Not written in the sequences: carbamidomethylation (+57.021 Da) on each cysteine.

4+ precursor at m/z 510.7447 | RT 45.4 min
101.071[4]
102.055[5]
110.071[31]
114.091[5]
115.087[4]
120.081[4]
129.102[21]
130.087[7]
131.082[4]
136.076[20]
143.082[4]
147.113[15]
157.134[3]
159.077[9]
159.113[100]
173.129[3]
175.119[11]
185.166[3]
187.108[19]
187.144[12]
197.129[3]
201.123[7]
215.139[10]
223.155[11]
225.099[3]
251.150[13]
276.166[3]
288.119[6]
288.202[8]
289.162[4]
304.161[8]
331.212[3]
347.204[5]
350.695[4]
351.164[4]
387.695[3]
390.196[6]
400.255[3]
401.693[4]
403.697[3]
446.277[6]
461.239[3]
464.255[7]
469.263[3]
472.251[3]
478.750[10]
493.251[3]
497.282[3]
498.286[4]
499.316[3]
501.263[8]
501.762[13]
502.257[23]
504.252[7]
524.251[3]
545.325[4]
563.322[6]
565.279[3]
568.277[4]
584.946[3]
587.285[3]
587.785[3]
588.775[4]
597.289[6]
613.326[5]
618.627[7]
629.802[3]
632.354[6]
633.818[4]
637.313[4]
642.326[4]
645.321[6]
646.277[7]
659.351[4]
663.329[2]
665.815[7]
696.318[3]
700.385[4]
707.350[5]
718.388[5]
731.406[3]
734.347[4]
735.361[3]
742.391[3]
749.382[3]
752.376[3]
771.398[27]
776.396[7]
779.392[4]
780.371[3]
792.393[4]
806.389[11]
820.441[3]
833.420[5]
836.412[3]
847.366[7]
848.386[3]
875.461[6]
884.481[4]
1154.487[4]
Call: SVTGEVHHADSGYHVIGM[+15.9949]K
Certainty: 99%
Modifications: oxidation on M18
Molecular formula: C87H134N26O29S
Calculated mass: 2038.9531 Da
Error: -1.7 ppm
Share of listed intensity explained: 42%
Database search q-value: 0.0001
Peak assignments:
ion	m/z
imm(E)	102.055
imm(H)	110.071
y1-H2O	129.102
y1-NH3	130.087
imm(Y)	136.076
y1	147.113
a2	159.113
b2	187.108
TGE internal	288.119
y6++	350.695
y3	351.164
y4-CH4SO	400.255
y4	464.255
y9-CH4SO++	472.251
y9++	504.252
y5	563.322
y16+++	584.946
y11-NH3++	588.775
y11++	597.289
y17+++	618.627
y12-CH4SO++	633.818
y12++	665.815
y6	700.385
y13++	734.347
b16-H2O++	836.412
y15++	848.386

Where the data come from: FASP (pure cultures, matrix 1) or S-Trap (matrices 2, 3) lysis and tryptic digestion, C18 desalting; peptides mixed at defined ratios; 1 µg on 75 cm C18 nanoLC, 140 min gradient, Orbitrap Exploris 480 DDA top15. Proteins were digested with trypsin. The fragmentation method was HCD, and the measurements were made on Orbitrap Exploris 480.